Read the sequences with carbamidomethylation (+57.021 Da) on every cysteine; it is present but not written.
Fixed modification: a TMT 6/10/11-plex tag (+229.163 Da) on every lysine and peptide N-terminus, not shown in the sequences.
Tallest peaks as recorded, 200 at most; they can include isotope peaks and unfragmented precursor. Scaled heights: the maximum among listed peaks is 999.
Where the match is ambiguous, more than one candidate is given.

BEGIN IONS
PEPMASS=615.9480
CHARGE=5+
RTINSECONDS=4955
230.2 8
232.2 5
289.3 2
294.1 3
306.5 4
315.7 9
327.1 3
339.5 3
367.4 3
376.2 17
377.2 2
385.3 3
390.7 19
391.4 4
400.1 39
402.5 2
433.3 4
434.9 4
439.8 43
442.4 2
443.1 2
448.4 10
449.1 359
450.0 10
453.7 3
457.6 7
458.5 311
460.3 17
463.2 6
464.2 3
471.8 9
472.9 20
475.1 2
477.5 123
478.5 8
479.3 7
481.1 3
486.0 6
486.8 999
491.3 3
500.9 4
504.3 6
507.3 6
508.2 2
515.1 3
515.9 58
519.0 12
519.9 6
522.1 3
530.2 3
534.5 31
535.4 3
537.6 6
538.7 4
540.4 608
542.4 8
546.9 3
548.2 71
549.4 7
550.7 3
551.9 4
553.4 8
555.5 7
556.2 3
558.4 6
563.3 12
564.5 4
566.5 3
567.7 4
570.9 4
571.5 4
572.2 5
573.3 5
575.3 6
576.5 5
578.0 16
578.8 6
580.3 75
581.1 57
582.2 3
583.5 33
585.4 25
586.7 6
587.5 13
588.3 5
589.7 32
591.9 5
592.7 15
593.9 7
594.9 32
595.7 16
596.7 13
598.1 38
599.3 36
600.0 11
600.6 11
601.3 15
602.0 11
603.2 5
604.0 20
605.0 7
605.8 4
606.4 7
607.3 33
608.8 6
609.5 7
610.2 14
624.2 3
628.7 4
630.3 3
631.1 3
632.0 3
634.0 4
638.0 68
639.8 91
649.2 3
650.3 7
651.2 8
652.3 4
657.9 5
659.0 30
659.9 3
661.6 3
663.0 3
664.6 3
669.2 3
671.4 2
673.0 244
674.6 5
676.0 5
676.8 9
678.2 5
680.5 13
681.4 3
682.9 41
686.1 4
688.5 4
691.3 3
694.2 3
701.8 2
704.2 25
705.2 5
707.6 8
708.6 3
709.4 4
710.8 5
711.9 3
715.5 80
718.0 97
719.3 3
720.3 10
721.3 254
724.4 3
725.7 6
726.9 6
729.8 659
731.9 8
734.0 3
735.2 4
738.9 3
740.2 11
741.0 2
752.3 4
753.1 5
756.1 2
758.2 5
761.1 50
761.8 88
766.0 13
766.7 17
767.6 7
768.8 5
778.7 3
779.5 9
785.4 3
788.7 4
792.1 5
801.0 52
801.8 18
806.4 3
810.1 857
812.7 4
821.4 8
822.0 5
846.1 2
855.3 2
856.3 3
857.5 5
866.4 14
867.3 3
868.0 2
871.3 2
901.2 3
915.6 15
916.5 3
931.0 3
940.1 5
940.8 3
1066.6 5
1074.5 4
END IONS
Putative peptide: KKPGVFIPSCDEDGYYRK, probability 99%
Molecular formula: C129[13C]16H227N29[15N]4O37S | Calculated monoisotopic mass: 3074.7035 Da | Error: +0.1 ppm | Matched intensity: 53% | Bonds covered: 8 of 17 | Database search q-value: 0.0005 | Protein: Testican-2 (Spock2, Q9ER58) | Species: Mus musculus | Observed mass: 3074.704 Da
Interpreted peaks: 458.5 y5^2+; 515.9 y6^2+; 580.3 y7^2+; 638.0 y8^2+; 718.0 y9^2+; 761.8 y10^2+; 810.1 y11^2+; 540.4 y11^3+; 673.0 b6^2+; 729.8 b7^2+; 639.8 b11^3+; 721.3 b13^3+; 801.0 y11-18^2+; 715.5 b13-17^3+ or b13-18^3+

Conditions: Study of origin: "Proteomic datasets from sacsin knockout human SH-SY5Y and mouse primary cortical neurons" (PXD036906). The sample was prepared from Mus musculus. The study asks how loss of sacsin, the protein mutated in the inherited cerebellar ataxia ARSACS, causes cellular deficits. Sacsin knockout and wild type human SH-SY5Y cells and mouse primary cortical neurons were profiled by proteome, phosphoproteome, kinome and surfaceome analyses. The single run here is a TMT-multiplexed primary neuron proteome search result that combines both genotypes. Enzyme: trypsin. Tandem mass spectra were obtained by CID. Expect fragment mass errors of up to 0.5 m/z.